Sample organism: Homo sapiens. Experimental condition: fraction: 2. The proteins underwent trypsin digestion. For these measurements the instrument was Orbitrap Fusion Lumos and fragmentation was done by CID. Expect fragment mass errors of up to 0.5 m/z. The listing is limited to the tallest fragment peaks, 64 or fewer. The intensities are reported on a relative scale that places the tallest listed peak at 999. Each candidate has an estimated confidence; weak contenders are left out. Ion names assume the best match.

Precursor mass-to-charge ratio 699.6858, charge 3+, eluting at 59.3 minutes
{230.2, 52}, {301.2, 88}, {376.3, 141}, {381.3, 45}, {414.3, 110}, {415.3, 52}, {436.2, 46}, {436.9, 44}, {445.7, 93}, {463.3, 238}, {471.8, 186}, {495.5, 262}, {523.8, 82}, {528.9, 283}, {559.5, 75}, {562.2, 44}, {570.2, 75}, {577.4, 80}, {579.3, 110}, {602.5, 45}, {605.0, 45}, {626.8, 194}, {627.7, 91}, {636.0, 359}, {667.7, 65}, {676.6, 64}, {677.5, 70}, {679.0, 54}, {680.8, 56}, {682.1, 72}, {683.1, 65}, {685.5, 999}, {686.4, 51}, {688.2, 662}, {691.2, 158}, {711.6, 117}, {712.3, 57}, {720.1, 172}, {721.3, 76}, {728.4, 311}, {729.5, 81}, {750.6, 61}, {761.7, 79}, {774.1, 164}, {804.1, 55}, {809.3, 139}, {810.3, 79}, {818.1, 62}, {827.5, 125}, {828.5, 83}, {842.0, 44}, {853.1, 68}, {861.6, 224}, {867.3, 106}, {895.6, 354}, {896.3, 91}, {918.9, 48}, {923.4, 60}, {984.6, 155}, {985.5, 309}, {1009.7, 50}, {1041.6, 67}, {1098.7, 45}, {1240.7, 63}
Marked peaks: 376.3 -> y1 +K(+229.16), 577.4 -> y3 +NS, 728.4 -> y4 +C(+47.98), 827.5 -> y5 +V, 414.3 -> y5 2+, 1041.6 -> y7 +TI, 804.1 -> y13 2+, 562.2 -> b3 +(+229.16)-FNA, 436.2 -> b6 2+ +HGD, 471.8 -> b7 2+ +A, 528.9 -> b8 2+ +N, 579.3 -> b9 2+ +T, 636.0 -> b10 2+ +I, 685.5 -> b11 2+ +V, 818.1 -> b13 2+ +C(+47.98)N, 861.6 -> b14 2+ +S, 559.5 -> y3-H2O, 626.8 -> b10-H2O 2+, 463.3 -> y2 or a2, 729.5 -> y4 isotope, 828.5 -> y5 isotope
Peptide call: (+229.16)-FNAHGDANTIVC(+47.98)NSK(+229.16) - fairly confident
Theoretical neutral mass: 2096.0362 Da
Cleavages seen: 11 of 14
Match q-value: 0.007
Protein: Galectin-1 (LGALS1, P09382)
Position in protein: 50-64
Observed mass: 2096.036 Da
Residues whose order the peaks leave open: F1-N2, H4-D6